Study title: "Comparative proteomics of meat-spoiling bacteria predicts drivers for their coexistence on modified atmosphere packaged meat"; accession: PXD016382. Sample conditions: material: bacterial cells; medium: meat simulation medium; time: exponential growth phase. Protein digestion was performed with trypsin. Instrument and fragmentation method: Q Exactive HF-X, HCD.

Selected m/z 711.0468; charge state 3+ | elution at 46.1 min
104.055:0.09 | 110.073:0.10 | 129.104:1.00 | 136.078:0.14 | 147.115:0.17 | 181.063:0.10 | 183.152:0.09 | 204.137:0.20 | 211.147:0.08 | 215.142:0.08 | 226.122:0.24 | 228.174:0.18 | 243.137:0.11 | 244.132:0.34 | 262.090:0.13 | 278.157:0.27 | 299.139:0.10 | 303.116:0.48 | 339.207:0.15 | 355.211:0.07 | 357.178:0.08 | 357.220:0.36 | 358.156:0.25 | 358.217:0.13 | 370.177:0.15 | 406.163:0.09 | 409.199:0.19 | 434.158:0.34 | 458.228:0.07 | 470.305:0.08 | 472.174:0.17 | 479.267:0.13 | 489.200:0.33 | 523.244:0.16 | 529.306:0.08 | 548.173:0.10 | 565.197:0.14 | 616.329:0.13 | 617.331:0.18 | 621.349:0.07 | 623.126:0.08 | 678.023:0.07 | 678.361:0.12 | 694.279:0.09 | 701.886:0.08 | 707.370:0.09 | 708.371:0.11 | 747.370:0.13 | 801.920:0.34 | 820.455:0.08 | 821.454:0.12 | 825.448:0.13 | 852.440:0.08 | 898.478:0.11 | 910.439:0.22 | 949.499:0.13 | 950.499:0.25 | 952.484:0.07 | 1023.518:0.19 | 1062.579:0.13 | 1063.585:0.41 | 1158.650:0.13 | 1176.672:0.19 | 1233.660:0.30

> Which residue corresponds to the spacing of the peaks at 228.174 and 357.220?
The difference is 129.046, which corresponds to glutamate (E), residue mass 129.043.

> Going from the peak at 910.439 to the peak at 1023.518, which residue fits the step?
Delta = 113.079; match: leucine or isoleucine (L/I) (residue mass 113.084).

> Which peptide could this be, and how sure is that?
#1 VKEATPSNAPILYMHGAFGK | very strong

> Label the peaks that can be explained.
147.12 y1
204.14 y2
479.27 y5
616.33 y6
747.37 y7
910.44 y8
1023.52 y9
1233.66 y11
617.33 y11^2
801.92 y15^2
852.44 y16^2
952.48 y18^2
678.02 y19^3
228.17 b2
357.22 b3
529.31 b5
898.48 b9
129.10 y1-H2O
211.15 b2-NH3
339.21 b3-H2O
299.14 PSN internal
370.18 PSNA internal
489.20 YMHG internal
104.06 M immonium
110.07 H immonium
136.08 Y immonium
678.36 y19^3 isotope